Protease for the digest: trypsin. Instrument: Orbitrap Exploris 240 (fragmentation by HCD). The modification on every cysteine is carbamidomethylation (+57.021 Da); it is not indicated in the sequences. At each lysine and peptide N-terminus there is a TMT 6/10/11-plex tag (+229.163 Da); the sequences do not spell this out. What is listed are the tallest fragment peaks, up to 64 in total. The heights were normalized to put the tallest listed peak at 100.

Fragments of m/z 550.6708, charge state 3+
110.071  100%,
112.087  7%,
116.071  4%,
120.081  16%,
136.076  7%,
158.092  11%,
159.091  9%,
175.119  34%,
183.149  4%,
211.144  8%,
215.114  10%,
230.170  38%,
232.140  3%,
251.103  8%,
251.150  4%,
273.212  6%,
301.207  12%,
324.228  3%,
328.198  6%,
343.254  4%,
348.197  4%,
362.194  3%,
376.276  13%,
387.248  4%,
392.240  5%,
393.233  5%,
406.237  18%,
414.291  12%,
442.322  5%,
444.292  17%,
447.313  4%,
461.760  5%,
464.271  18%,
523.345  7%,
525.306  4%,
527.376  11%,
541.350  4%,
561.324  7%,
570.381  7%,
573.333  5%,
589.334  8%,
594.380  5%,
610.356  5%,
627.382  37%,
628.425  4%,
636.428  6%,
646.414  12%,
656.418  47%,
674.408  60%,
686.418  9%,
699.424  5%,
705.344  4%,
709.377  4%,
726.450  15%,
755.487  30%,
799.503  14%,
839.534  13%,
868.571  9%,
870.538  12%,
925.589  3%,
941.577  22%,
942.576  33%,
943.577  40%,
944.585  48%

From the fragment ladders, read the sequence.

Precursor record: m/z 550.6708 | charge 3+ | neutral mass 1648.991 Da.

Starting from water plus a proton (19.018), the y series reads from the C-terminus:
y1 175.119: +156.101 = R
y(n) 627.382: +452.263 = unidentified residues
y(n) 726.450: +99.068 = V
y(n) 839.534: +113.084 = L/I
Spacing between the final y ion and MH+: 810.46 = unidentified residues

Start at 1.007 (a proton) and follow the b series from the N-terminus:
b1 393.233: +392.226 = Y with the terminal +229.16
b2 464.271: +71.038 = A
b3 561.324: +97.053 = P
b4 674.408: +113.084 = L/I

b 674.408 plus y 839.534 differs from the neutral mass plus two protons by 137.06 = H

Result: YAPLHLV[gap 452.263]R, incomplete where a mass is shown. Each L may be isoleucine.

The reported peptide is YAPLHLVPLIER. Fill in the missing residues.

452.263 = PLIE (calculated 452.263)
Peptide mass: 1648.987 Da (calculated).

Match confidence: 99%
Assigned peaks: 110.071: H immonium, 112.087: R-NH3 immonium, 136.076: Y immonium, 158.092: y1-NH3, 175.119: y1, 230.170: intact tag, 324.228: int(PLI), 393.233: b1, 406.237: b5²⁺, 464.271: b2, 561.324: b3, 610.356: y5-NH3, 627.382: y5, 646.414: a4, 674.408: b4, 726.450: y6, 839.534: y7
Likely also present: ALLEVLGR [z=2] - 232.140: y2, 414.291: b2, 444.292: y4, 527.376: b3, 573.333: y5, 656.418: b4, 686.418: y6, 755.487: b5, 799.503: y7, 868.571: b6, 925.589: b7